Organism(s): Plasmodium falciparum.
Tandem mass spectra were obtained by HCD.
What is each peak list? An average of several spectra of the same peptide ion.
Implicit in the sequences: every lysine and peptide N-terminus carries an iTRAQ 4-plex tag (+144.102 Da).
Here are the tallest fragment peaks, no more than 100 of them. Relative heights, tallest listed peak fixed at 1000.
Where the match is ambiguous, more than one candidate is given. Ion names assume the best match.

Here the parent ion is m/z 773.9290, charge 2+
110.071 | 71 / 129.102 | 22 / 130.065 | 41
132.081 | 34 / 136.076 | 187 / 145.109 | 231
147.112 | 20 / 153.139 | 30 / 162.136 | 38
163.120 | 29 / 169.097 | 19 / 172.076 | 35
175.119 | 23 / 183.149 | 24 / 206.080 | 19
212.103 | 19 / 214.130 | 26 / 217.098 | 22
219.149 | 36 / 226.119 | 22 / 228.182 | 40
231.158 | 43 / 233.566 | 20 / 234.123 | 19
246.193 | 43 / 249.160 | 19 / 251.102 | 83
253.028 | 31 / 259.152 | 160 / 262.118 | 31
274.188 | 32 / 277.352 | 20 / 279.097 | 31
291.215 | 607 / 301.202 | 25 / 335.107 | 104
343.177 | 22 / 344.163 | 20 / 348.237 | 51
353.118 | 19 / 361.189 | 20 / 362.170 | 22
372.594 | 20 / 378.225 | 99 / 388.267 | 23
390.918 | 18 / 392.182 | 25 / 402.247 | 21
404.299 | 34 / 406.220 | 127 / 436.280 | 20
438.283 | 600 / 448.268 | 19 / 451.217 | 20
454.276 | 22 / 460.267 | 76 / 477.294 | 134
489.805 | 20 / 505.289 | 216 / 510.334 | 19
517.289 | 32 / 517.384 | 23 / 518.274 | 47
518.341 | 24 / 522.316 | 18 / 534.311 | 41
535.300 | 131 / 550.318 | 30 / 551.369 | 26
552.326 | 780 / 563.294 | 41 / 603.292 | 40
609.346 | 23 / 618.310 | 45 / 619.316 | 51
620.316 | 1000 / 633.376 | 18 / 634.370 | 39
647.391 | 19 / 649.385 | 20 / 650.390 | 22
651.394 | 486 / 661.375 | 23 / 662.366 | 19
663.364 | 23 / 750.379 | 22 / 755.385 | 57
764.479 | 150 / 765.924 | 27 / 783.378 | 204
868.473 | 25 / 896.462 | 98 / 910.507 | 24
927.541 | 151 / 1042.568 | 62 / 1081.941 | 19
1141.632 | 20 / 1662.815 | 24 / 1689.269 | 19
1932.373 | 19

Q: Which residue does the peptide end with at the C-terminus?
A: Lysine, K.

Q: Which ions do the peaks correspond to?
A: 291.22 is y1+ +K, 438.28 is y2+ +F, 552.33 is y3+ +N, 651.39 is y4+ +V, 764.48 is y5+ +L, 927.54 is y6+ +Y, 1042.57 is y7+ +D, 1141.63 is y8+ +V, 259.15 is b1+ +N, 406.22 is b2+ +F, 505.29 is b3+ +V, 620.32 is b4+ +D, 783.38 is b5+ +Y, 896.46 is b6+ +L, 274.19 is y1-NH3+, 534.31 is y3-H2O+, 535.30 is y3-NH3+, 633.38 is y4-H2O+, 634.37 is y4-NH3+, 910.51 is y6-NH3+, 603.29 is b4-NH3+, 231.16 is a1+, 378.23 is a2+, 477.29 is a3+, 755.39 is a5+, 868.47 is a6+, 234.12 is int(NF-CO), 251.10 is int(DY-CO), 262.12 is int(NF), 279.10 is int(DY), 361.19 is int(VNF), 362.17 is int(FVD), 392.18 is int(DYL), 136.08 is imm(Y), 145.11 is tag ion

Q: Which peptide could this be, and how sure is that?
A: NFVDYLVNFK
P(correct): 99%

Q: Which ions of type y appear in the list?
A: y1, y2, y3, y4, y5, y6, y7 and y8.